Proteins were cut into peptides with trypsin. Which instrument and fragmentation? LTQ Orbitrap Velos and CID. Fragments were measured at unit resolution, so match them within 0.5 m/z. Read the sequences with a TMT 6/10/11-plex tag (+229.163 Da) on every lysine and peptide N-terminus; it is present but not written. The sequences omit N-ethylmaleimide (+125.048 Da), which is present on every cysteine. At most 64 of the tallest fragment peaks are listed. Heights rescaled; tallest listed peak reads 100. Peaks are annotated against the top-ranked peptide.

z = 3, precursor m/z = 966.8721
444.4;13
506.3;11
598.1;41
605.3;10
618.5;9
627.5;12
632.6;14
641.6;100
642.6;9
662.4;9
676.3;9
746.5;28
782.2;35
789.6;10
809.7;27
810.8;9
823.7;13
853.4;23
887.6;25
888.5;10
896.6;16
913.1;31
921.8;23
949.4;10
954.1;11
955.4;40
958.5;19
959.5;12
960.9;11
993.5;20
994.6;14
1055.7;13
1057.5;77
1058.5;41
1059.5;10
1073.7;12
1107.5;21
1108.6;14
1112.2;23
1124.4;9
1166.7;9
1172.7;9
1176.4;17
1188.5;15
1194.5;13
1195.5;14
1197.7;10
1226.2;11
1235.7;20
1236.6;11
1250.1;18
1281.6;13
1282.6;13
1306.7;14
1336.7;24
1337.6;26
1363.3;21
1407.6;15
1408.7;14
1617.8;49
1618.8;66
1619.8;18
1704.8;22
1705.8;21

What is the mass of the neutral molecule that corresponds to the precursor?
2897.594 Da, found by subtracting 1.00728 from the m/z and multiplying the difference by 3.

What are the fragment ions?
676.3 is y(5), 789.6 is y(6), 993.5 is y(8), 1107.5 is y(9), 1235.7 is y(10), 618.5 is y(10)++, 1336.7 is y(11), 1407.6 is y(12), 1617.8 is y(14), 809.7 is y(14)++, 1704.8 is y(15), 853.4 is y(15)++, 921.8 is y(16)++, 506.3 is b(2), 605.3 is b(3), 662.4 is b(4), 958.5 is b(8), 1057.5 is b(9), 1194.5 is b(10), 598.1 is b(10)++, 1281.6 is b(11), 782.2 is b(14)++, 896.6 is b(16)++, 1055.7 is b(19)++, 1112.2 is b(20)++, 1176.4 is b(21)++, 1250.1 is b(22)++, 641.6 is b(11)++ or y(17)-H2O+++, 746.5 is b(13)++ or y(21)+++, 887.6 is b(16)-H2O++ or b(7), 960.9 is prec-H2O+++, 959.5 is b(8) isotope, 994.6 is y(8) isotope, 1058.5 is b(9) isotope, 1108.6 is y(9) isotope, 1236.6 is y(10) isotope, 1282.6 is b(11) isotope, 1408.7 is y(12) isotope, 1705.8 is y(15) isotope

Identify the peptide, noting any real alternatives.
{"FEVGPGAAVHSPLATQNGFLQFLLR": 0.99}

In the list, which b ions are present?
b2, b3, b4, b8, b9, b10, b11, b14, b16, b19, b20, b21 and b22.